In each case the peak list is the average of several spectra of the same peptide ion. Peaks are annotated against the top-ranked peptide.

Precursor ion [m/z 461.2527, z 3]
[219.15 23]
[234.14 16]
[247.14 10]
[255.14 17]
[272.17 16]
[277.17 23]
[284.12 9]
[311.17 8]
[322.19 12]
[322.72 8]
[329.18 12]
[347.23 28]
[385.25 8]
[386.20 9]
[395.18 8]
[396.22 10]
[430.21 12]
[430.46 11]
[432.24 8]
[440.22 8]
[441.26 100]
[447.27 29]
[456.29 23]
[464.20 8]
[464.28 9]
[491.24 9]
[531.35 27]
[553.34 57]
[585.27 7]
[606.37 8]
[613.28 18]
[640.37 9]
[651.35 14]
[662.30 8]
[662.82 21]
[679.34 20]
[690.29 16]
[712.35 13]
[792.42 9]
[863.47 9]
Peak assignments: 255.14 is y2-17 | 272.17 is y2 | 277.17 is y5^2 | 311.17 is b3-18 | 329.18 is b3 | 385.25 is y3 | 386.20 is internal SQLG | 456.29 is y4 | 553.34 is y5 | 640.37 is y6
Candidate: ISQLGDQSPAIPR (99%)
Mods: none; Theoretical neutral mass: 1380.7361 Da; Intensity explained: 27%; Bonds covered: 6 of 12; Stretches of unproven order: I1-Q3, L4-Q7, P12-R13

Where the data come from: Sampled organism(s): Zea mays. Fragment ions were generated by CID.